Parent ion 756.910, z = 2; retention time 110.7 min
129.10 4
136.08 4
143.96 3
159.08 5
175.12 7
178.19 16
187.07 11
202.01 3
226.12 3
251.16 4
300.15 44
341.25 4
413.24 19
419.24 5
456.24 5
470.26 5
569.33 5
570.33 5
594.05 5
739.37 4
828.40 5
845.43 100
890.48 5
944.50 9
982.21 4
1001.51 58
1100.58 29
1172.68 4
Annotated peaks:
175.12 → y1
419.24 → y3
845.43 → y8
944.50 → y9
1001.51 → y10
1100.58 → y11
187.07 → b2
300.15 → b3
413.24 → b4
569.33 → b6
828.40 → y8-NH3
159.08 → a2
226.12 → int PAG
Proposed sequence: DALLVGVPAGSNPFR - almost certain, 99%
Theoretical neutral mass: 1511.8096 Da; Share of listed intensity explained: 80%; Bonds covered: 8 of 14; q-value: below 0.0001; Source protein: Guanine nucleotide-binding protein G(I)/G(S)/G(O) subunit gamma-10 (GNG10, P50151); Location: 46-60; Organism: Homo sapiens; Precursor neutral mass: 1511.805 Da

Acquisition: The specimen is from Homo sapiens. Recorded for this sample: material: retinal pigment epithelium, organelle-enriched fraction; clinical group: no AMD (Minnesota Grading System stage 1). Digestion enzyme: trypsin. Measurements were performed with Orbitrap Fusion Lumos as the instrument.